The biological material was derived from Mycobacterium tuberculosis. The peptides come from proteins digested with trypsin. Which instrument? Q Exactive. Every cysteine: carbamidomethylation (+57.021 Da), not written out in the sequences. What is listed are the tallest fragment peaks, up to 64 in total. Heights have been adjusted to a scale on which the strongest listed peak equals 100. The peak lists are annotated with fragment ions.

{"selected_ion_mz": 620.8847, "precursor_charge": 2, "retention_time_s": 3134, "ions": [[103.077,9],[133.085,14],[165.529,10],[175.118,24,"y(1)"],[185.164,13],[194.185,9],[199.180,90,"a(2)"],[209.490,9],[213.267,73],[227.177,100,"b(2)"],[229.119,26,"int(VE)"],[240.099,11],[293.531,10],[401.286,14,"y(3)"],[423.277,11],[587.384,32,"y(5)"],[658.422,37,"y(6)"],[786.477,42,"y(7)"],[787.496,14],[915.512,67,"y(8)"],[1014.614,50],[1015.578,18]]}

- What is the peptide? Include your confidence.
  LLVEQASVILR (0.99)

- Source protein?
  Mycocerosate synthase (mas, A0ABD4Q2W2), residues 2034 to 2044; it is shared, with other genes numbering 1.

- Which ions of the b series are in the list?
  b2.